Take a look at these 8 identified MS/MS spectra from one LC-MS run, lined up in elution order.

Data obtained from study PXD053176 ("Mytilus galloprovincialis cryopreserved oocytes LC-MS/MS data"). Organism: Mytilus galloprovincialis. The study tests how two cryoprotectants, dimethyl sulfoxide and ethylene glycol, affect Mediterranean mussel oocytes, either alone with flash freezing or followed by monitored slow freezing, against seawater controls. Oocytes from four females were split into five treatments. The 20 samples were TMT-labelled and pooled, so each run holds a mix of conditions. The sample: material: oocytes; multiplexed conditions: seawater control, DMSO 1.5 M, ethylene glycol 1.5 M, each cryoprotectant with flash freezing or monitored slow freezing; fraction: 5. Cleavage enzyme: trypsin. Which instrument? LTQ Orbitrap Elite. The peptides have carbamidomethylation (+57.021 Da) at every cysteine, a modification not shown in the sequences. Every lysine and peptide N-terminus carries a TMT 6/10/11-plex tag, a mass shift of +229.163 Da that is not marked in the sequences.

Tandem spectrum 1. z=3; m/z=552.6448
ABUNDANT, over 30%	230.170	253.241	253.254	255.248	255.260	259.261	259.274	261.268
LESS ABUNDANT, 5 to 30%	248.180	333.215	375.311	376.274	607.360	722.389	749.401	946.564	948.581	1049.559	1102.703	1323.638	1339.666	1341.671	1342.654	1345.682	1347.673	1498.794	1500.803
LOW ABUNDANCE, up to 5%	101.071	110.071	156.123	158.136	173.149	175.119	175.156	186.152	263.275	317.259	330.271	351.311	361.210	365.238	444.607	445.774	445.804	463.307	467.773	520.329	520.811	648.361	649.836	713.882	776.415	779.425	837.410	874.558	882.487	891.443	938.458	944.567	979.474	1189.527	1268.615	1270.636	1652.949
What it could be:
- MKTDDSGSK | 90%
Mods: only the fixed ones
Molecular formula: C61[13C]12H125N14[15N]3O23S
Bonds covered: 8 of 8
Protein match: Large subunit ribosomal protein L1 (MGAL_10B008588, A0A8B6DPS0)
Residues whose order the peaks leave open: none
Matched peaks: 230.17 [intact tag]; 333.22 [a1]; 361.21 [b1]; 376.27 [y1]; 463.31 [y2]; 467.77 [b4^2]; 520.33 [y3]; 607.36 [y4]; 648.36 [y8^2]; 722.39 [y5]; 837.41 [y6]; 938.46 [y7]; 1049.56 [b5]

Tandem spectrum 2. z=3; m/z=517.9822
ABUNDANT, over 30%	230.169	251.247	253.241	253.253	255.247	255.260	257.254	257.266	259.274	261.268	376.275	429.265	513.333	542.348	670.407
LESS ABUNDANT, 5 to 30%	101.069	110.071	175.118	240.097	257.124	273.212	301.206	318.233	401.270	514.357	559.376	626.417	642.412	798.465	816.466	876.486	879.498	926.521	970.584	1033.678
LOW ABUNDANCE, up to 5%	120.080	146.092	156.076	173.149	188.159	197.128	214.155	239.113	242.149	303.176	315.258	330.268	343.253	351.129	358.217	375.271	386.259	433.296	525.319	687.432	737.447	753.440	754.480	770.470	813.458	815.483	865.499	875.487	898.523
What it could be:
- AQLQQQIHK | 99%
Mods: only the fixed ones
Molecular formula: C63[13C]8H120N18[15N]2O18
Bonds covered: 8 of 8
Protein match: Mitochondrial import inner membrane translocase subunit (MGAL_10B077171, A0A8B6G0I9)
Residues whose order the peaks leave open: none
Matched peaks: 110.07 [imm(H)]; 214.16 [internal QL-CO]; 230.17 [intact tag]; 242.15 [internal QL]; 257.12 [internal QQ]; 273.21 [a1]; 301.21 [b1]; 376.28 [y1]; 401.27 [a2]; 429.27 [b2]; 513.33 [y2]; 514.36 [a3]; 525.32 [b3-NH3]; 542.35 [b3]; 626.42 [y3]; 642.41 [a4]; 670.41 [b4]; 737.45 [y4-NH3]; 754.48 [y4]; 770.47 [a5]; 798.47 [b5]; 865.50 [y5-NH3]; 898.52 [a6]; 926.52 [b6]

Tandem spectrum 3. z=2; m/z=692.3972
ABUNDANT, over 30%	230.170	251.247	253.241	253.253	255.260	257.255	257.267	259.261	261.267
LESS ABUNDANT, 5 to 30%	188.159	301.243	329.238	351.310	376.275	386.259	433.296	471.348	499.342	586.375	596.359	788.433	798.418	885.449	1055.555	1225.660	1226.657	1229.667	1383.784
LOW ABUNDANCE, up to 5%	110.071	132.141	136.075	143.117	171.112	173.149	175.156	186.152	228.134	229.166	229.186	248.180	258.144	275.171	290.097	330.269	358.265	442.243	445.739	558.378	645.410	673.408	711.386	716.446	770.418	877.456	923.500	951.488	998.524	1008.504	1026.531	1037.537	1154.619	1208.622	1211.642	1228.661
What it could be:
- VGISSDYGK | 99%
Mods: only the fixed ones
Molecular formula: C56[13C]8H104N12[15N]2O19
Bonds covered: 8 of 8
Residues whose order the peaks leave open: none
Matched peaks: 136.08 [imm(Y)]; 230.17 [intact tag]; 258.14 [internal GIS]; 290.10 [internal SSD]; 301.24 [a1]; 329.24 [b1]; 358.27 [a2]; 376.28 [y1]; 386.26 [b2]; 433.30 [y2]; 471.35 [a3]; 499.34 [b3]; 558.38 [a4]; 586.38 [b4]; 596.36 [y3]; 645.41 [a5]; 673.41 [b5]; 711.39 [y4]; 770.42 [b6-H2O]; 788.43 [b6]; 798.42 [y5]; 885.45 [y6]; 923.50 [a7]; 951.49 [b7]; 998.52 [y7]; 1037.54 [y8-H2O]; 1055.56 [y8]; 1383.78 [precursor]

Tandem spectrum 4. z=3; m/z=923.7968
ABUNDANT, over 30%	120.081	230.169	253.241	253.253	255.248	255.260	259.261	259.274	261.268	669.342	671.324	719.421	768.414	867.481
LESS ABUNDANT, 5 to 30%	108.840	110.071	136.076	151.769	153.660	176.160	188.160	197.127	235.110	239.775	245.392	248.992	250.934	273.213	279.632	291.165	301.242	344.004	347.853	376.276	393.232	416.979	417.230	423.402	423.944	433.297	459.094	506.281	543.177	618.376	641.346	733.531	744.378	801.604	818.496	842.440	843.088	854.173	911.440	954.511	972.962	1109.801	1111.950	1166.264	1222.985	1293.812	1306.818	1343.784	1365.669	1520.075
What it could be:
- EFYVVSGQGSFDGDSFVTGQGK | 90%
Mods: only the fixed ones
Molecular formula: C119[13C]8H187N27[15N]2O40
Bonds covered: 10 of 21
Protein match: Vitellogenin domain-containing protein (MGAL_10B068583, A0A8B6DJL7)
Residues whose order the peaks leave open: E1-F2, G7-F16, G19-Q20
Matched peaks: 120.08 [imm(F)]; 136.08 [imm(Y)]; 230.17 [intact tag]; 376.28 [y1]; 433.30 [y2]; 506.28 [b2]; 618.38 [y4]; 641.35 [a3]; 669.34 [b3]; 719.42 [y5]; 768.41 [b4]; 818.50 [y6]; 867.48 [b5]; 954.51 [b6]

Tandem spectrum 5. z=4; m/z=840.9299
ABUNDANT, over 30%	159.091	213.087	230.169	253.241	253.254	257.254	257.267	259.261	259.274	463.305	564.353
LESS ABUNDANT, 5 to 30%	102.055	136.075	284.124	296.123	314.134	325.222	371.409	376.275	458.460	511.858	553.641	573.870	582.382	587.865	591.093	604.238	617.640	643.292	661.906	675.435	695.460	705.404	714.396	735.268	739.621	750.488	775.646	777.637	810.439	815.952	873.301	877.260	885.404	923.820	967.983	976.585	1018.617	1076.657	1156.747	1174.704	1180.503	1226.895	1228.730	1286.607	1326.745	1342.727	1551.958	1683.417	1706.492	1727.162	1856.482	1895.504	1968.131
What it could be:
- YKPEVVWSDGEWEAPDTYWTSK | 90%
Mods: only the fixed ones
Molecular formula: C149[13C]12H229N30[15N]3O45
Bonds covered: 7 of 21
Residues whose order the peaks leave open: Y1-K2, P3-E4, W7-G10, E11-W19
Matched peaks: 102.06 [imm(E)]; 136.08 [imm(Y)]; 159.09 [imm(W)]; 230.17 [intact tag]; 284.12 [internal APD]; 296.12 [internal PDT-H2O]; 314.13 [internal PDT]; 376.28 [y1]; 463.31 [y2]; 564.35 [y3]; 587.87 [b6^2]; 750.49 [b2]; 810.44 [b10^2]; 976.59 [b4]; 1174.70 [b6]

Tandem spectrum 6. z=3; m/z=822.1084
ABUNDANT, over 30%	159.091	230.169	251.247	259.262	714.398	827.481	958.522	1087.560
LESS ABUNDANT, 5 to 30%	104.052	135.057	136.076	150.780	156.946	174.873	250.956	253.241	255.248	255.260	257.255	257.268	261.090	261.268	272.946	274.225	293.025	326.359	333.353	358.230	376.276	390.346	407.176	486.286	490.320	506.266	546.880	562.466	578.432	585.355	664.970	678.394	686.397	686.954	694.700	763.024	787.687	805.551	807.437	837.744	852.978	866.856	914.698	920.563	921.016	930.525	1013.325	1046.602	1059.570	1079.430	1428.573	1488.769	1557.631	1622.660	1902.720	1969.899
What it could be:
- QQVELMELITGWETSNK | 99%
Mods: only the fixed ones
Molecular formula: C103[13C]8H180N24[15N]2O34S
Bonds covered: 11 of 16
Residues whose order the peaks leave open: L8-W12, T14-S15
Matched peaks: 104.05 [imm(M)]; 159.09 [imm(W)]; 230.17 [intact tag]; 358.23 [b1]; 376.28 [y1]; 486.29 [b2]; 490.32 [y2]; 585.36 [b3]; 678.39 [y4]; 714.40 [b4]; 807.44 [y5]; 827.48 [b5]; 930.53 [a6]; 958.52 [b6]; 1059.57 [a7]; 1087.56 [b7]; 1488.77 [y11-H2O]

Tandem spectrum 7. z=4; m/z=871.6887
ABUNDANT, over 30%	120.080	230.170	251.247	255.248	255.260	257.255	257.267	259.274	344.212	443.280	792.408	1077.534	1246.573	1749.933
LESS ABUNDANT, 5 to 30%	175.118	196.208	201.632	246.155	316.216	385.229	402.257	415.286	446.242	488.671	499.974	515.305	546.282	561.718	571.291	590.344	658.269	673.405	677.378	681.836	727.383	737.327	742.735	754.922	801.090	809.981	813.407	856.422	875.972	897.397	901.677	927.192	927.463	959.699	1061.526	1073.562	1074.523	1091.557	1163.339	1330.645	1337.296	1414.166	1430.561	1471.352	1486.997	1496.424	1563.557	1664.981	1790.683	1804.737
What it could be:
- NVFSDLGDKISDAADDVGDFAEGVADRAR | 90%
Mods: only the fixed ones
Molecular formula: C143[13C]8H237N39[15N]2O53
Bonds covered: 12 of 28
Protein match: Uncharacterized protein (MGAL_10B053530, A0A8B6F1E0)
Residues whose order the peaks leave open: L6-D8, K9-D12, A13-D16, V17-D19, F20-D26
Matched peaks: 120.08 [imm(F)]; 175.12 [y1]; 201.63 [y3^2]; 230.17 [intact tag]; 246.16 [y2]; 316.22 [a1]; 344.21 [b1]; 385.23 [y3-NH3]; 402.26 [y3]; 415.29 [a2]; 443.28 [b2]; 546.28 [y10^2]; 571.29 [y5-NH3]; 590.34 [b3]; 673.41 [internal DKIS]; 677.38 [b4]; 681.84 [y13^2]; 727.38 [y7-NH3]; 792.41 [b5]; 856.42 [y8-NH3]; 927.46 [y9-NH3]; 1061.53 [b16^2]; 1074.52 [y10-NH3]; 1077.53 [b8]; 1091.56 [y10]; 1246.57 [y12-NH3]; 1749.93 [b12]

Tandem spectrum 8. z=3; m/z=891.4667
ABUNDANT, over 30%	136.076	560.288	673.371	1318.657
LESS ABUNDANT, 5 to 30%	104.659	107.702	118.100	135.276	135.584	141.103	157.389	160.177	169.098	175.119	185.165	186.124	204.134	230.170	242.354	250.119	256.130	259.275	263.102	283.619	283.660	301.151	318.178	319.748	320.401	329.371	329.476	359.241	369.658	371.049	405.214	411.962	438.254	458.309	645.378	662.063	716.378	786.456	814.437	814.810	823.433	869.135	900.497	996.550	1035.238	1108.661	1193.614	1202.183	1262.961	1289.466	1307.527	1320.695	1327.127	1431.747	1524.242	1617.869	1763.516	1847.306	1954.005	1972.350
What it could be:
- DTNLINYETGPTQYIFDVIAR | 90%
Mods: only the fixed ones
Molecular formula: C118[13C]4H187N28[15N]O38
Bonds covered: 8 of 20
Protein match: cellulase (MGAL_10B058072, A0A8B6CAT4)
Residues whose order the peaks leave open: D1-N3, Y7-Q13, Y14-D17, I19-A20
Matched peaks: 136.08 [imm(Y)]; 175.12 [y1]; 230.17 [intact tag]; 256.13 [internal TGP]; 359.24 [y3]; 405.21 [internal QYI]; 458.31 [y4]; 560.29 [b3]; 645.38 [a4]; 673.37 [b4]; 786.46 [b5]; 900.50 [b6]; 996.55 [y8]